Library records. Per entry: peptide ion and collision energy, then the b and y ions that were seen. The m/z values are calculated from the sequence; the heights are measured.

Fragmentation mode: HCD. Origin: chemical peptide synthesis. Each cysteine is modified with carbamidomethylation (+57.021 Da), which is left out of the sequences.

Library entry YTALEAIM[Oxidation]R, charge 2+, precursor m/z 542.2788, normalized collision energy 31
175.1190 / 180 y1;
265.1183 / 529 b2;
322.1544 / 90 y2;
336.1554 / 210 b3;
374.7047 / 80 y6^2+;
410.2233 / 20 y7^2+;
435.2384 / 170 y3;
449.2395 / 50 b4;
460.7471 / 30 y8^2+;
506.2755 / 490 y4;
635.3181 / 849 y5;
649.3192 / 20 b6;
748.4022 / 519 y6;
819.4393 / 999 y7;
920.4870 / 220 y8

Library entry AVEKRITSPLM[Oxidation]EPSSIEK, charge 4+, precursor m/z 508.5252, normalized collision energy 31
147.1128 / 110 y1;
171.1128 / 110 b2;
276.1554 / 100 y2;
300.1554 / 20 b3;
328.1942 / 30 b9^3+;
330.6818 / 340 y6^2+;
389.2395 / 50 y3;
414.9007 / 30 b11^3+;
428.2504 / 190 b4;
443.2613 / 330 b8^2+;
457.9149 / 10 b12^3+;
476.2715 / 120 y4;
491.7876 / 310 b9^2+;
548.3297 / 999 b10^2+;
563.3035 / 210 y5;
584.3515 / 20 b5;
621.8474 / 150 b11^2+;
660.3563 / 709 y6;
686.3687 / 110 b12^2+;
789.3989 / 120 y7;
798.4832 / 20 b7;
885.5153 / 30 b8;
936.4343 / 30 y8;
982.5680 / 20 b9;
1095.6521 / 20 b10

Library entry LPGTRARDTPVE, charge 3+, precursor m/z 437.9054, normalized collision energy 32
148.0604 / 200 y1;
344.1816 / 30 y3;
434.2434 / 80 b8^2+;
445.2293 / 50 y4;
484.7672 / 110 b9^2+;
533.2936 / 20 b10^2+;
551.2860 / 170 y10^2+;
582.8278 / 70 b11^2+;
599.8124 / 999 y11^2+

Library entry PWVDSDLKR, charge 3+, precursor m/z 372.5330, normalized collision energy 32
175.1190 / 889 y1;
208.6526 / 559 y3^2+;
266.1661 / 60 y4^2+;
284.1393 / 639 b2;
303.2139 / 939 y2;
309.6821 / 230 y5^2+;
367.1956 / 110 y6^2+;
383.2078 / 100 b3;
416.2980 / 589 y3;
416.7298 / 80 y7^2+;
498.2347 / 140 b4;
531.3250 / 210 y4;
585.2667 / 20 b5;
618.3569 / 549 y5;
733.3839 / 999 y6;
832.4523 / 320 y7

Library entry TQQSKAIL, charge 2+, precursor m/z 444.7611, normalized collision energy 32
132.1019 / 529 y1;
230.1135 / 999 b2;
245.1860 / 140 y2;
358.1721 / 140 b3;
379.2138 / 140 b7^2+;
444.3181 / 130 y4;
445.2041 / 90 b4;
531.3501 / 320 y5;
573.2991 / 130 b5;
644.3362 / 659 b6;
659.4086 / 420 y6;
757.4203 / 120 b7